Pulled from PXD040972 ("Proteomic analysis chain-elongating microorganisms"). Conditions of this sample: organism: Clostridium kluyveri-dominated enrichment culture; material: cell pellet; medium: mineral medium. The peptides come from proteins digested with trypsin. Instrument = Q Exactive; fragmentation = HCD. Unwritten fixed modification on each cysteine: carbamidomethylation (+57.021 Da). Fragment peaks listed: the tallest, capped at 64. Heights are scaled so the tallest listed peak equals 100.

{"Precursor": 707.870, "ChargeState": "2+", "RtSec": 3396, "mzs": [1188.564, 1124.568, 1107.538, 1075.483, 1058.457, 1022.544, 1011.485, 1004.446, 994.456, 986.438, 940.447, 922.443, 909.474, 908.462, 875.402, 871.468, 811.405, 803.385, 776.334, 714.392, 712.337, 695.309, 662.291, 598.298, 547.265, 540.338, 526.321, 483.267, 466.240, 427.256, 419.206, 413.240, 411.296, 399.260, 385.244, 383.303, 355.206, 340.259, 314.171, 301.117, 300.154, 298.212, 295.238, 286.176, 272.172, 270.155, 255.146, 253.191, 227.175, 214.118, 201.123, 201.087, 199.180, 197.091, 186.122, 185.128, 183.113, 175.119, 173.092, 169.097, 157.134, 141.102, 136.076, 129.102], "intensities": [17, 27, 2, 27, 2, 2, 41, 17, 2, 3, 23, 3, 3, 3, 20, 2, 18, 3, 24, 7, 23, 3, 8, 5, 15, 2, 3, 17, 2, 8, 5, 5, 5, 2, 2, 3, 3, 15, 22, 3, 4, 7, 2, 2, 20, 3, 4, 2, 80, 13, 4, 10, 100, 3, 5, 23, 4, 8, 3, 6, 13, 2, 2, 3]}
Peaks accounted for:
157.134	int IA-28
173.092	int AE-28
175.119	y1
185.128	int IA
186.122	int VN-28
199.180	a2
201.087	int AE
214.118	int VN
227.175	b2
255.146	y2-17
272.172	y2
298.212	int IIA
300.154	int AEV
314.171	int IAE
340.259	b3
355.206	y3-64
383.303	a4
411.296	b4
413.240	int IAEV
419.206	y3
427.256	int IIAE
483.267	y4-64
540.338	b5
547.265	y4
598.298	y5-64
662.291	y5
712.337	y6-64
776.334	y6
811.405	y7-64
875.402	y7
940.447	y8-64
986.438	y8-18
1004.446	y8
1011.485	y9-64
1058.457	y9-17
1075.483	y9
1124.568	y10-64
1188.564	y10
Leading candidate: LIIAEVNDQM(ox)PR
Probability correct: 99%
Could also be: nothing close
PTMs: oxidation on M10 | Monoisotopic mass: 1413.7286 Da | Bond coverage: 10 of 11 | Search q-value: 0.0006